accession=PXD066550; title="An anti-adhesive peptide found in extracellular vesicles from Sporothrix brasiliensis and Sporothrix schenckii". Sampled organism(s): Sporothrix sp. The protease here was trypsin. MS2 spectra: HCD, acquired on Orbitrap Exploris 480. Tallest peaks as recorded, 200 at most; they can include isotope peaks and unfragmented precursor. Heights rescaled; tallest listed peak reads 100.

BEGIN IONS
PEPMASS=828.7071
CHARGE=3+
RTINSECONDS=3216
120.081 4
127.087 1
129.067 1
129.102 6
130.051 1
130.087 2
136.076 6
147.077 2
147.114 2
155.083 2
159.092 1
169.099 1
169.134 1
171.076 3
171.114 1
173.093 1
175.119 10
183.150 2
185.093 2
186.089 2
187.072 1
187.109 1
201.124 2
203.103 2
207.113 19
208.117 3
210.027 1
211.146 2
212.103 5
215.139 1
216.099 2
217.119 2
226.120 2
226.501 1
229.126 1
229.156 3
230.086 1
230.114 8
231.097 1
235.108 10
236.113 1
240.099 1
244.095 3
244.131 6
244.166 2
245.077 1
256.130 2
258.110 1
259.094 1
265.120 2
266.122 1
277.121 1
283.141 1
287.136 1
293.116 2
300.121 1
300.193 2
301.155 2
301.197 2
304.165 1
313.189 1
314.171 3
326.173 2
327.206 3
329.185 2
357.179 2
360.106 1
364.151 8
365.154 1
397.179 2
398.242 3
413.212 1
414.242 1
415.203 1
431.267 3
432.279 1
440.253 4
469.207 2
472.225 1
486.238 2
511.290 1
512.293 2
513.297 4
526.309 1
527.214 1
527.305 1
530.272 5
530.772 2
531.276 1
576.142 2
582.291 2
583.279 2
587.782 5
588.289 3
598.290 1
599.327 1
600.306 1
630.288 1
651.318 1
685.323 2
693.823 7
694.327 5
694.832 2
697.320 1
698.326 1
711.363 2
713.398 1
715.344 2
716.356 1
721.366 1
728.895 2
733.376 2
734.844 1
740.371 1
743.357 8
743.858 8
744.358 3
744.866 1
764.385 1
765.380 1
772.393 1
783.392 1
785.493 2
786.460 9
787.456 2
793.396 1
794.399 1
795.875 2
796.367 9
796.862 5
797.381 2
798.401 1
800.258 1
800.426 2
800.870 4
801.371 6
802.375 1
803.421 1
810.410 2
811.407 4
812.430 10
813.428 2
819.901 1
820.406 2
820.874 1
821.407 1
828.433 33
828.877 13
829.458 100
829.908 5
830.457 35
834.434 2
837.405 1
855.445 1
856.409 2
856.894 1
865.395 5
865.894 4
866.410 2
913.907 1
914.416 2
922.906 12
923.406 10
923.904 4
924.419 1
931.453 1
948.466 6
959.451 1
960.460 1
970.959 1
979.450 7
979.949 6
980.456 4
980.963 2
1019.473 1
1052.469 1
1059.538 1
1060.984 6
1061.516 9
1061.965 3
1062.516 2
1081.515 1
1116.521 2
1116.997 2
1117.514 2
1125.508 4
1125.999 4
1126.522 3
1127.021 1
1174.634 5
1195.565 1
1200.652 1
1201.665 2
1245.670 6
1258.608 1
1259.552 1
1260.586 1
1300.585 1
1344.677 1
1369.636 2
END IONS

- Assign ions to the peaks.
  y1 175.119, y8 1059.538, y8^2 530.272, y9^2 587.782, y11^2 693.823, y12^2 743.357, y13^2 800.870, y14^2 865.395, y15^2 922.906, y16^2 979.450, y17^2 1060.984, y18^2 1125.508, b2 235.108, b3 364.151, b4 527.214, y3-NH3 414.242, y12-NH3^2 734.844, y15-H2O^2 913.907, y17-NH3^2 1052.469, y18-NH3^2 1116.997, a2 207.113, internal DED 360.106, imm(F) 120.081, imm(Y) 136.076, a2+i 208.117, b2+i 236.113, b3+i 365.154, y8^2+i 530.772, y8^2+2i 531.276, y9^2+i 588.289, y11^2+i 694.327, y11^2+2i 694.832, y12^2+i 743.858, y12^2+2i 744.358, y12^2+3i 744.866, y13^2+i 801.371, y14^2+i 865.894, y15-H2O^2+i 914.416, y15^2+i 923.406, y15^2+2i 923.904, y16^2+i 979.949, y16^2+2i 980.456, y16^2+3i 980.963

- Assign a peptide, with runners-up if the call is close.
  SFEYLDEDVPDDNENRDQKR
Confidence in the match: 99%
Alternatives: none

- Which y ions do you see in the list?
  y1, y8, y9, y11, y12, y13, y14, y15, y16, y17 and y18.